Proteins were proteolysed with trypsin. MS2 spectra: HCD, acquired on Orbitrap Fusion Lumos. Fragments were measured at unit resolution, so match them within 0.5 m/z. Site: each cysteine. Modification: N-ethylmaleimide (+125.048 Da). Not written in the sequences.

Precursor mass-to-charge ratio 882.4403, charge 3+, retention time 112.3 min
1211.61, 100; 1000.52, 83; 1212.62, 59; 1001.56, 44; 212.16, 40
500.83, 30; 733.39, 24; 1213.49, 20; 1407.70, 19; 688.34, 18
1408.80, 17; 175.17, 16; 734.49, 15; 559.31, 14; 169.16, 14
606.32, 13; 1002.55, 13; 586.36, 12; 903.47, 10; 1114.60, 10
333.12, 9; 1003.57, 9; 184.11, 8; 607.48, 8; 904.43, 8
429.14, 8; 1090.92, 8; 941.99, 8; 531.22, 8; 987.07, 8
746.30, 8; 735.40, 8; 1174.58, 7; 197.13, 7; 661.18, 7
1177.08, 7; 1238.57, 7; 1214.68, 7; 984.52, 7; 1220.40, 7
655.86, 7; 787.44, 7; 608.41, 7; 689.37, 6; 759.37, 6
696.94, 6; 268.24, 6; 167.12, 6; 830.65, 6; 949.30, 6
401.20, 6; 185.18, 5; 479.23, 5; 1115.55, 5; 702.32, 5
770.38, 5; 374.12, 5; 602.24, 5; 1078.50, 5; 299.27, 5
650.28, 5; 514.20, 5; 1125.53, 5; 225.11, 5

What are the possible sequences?
#1 GQM[Oxidation]LLEVSYGGSPVPNPGIFFTYR | 0.99

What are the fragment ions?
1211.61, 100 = y10; 1000.52, 83 = y8; 1212.62, 59 = y10 iso1; 1001.56, 44 = y8 iso1; 212.16, 40 = ?
500.83, 30 = y8 2+; 733.39, 24 = y5; 1213.49, 20 = ?; 1407.70, 19 = y12; 688.34, 18 = b6
1408.80, 17 = y12 iso1; 175.17, 16 = y1; 734.49, 15 = ?; 559.31, 14 = b5; 169.16, 14 = b2-NH3
606.32, 13 = y10 2+; 1002.55, 13 = ?; 586.36, 12 = y4; 903.47, 10 = y7; 1114.60, 10 = y9
333.12, 9 = b3; 1003.57, 9 = ?; 184.11, 8 = ?; 607.48, 8 = ?; 904.43, 8 = ?
429.14, 8 = b4-NH3; 1090.92, 8 = ?; 941.99, 8 = ?; 531.22, 8 = ?; 987.07, 8 = ?
746.30, 8 = ?; 735.40, 8 = ?; 1174.58, 7 = ?; 197.13, 7 = ?; 661.18, 7 = ?
1177.08, 7 = ?; 1238.57, 7 = b12; 1214.68, 7 = ?; 984.52, 7 = ?; 1220.40, 7 = ?
655.86, 7 = y11 2+; 787.44, 7 = b7; 608.41, 7 = ?; 689.37, 6 = b6 iso1; 759.37, 6 = a7
696.94, 6 = ?; 268.24, 6 = ?; 167.12, 6 = ?; 830.65, 6 = ?; 949.30, 6 = ?
401.20, 6 = ?; 185.18, 5 = ?; 479.23, 5 = ?; 1115.55, 5 = y9 iso1; 702.32, 5 = ?
770.38, 5 = b7-NH3; 374.12, 5 = ?; 602.24, 5 = ?; 1078.50, 5 = ?; 299.27, 5 = ?
650.28, 5 = ?; 514.20, 5 = ?; 1125.53, 5 = ?; 225.11, 5 = ?